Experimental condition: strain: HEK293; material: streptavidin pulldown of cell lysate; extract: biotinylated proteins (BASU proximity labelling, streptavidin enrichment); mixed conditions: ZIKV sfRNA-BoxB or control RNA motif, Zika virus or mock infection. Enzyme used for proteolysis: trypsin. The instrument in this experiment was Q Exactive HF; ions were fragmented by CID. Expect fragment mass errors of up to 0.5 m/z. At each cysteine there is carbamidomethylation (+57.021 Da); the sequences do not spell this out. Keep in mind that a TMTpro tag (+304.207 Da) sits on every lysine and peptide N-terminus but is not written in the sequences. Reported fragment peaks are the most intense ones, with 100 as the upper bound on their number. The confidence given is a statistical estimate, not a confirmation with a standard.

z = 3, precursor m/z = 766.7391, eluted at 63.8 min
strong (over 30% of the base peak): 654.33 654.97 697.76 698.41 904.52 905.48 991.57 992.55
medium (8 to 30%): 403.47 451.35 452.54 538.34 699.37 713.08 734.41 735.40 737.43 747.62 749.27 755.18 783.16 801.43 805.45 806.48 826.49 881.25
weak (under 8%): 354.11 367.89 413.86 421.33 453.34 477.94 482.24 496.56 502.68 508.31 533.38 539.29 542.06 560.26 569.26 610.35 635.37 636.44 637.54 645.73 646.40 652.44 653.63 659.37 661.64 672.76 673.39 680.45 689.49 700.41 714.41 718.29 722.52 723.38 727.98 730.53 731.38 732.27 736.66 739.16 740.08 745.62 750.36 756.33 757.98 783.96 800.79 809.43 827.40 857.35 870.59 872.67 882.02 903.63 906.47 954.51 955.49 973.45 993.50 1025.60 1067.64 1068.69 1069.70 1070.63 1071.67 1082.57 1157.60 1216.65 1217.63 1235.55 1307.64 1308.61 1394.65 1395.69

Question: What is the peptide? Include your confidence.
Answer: SQDVAVSPQQQQCSK
Assignment confidence: 99%

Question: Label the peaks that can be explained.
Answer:
| m/z | ion |
|---|---|
| 403.47 | b5(2+) |
| 451.35 | y1 |
| 538.34 | y2 |
| 539.29 | y2 iso1 |
| 635.37 | b3 |
| 654.33 | y8(2+) |
| 697.76 | y9(2+) |
| 698.41 | y3 |
| 699.37 | y3 iso1 |
| 734.41 | b4 |
| 735.40 | b4 iso1 |
| 747.62 | y10(2+) |
| 783.16 | y11(2+) |
| 805.45 | b5 |
| 806.48 | b5 iso1 |
| 809.43 | y4-NH3 |
| 826.49 | y4 |
| 827.40 | y4 iso1 |
| 881.25 | b13(2+) or y13-H2O(2+) |
| 904.52 | b6 |
| 905.48 | b6 iso1 |
| 954.51 | y5 |
| 955.49 | y5 iso1 |
| 991.57 | b7 |
| 992.55 | b7 iso1 |
| 1082.57 | y6 |
| 1216.65 | b9 |
| 1217.63 | b9 iso1 |
| 1307.64 | y8 |
| 1394.65 | y9 |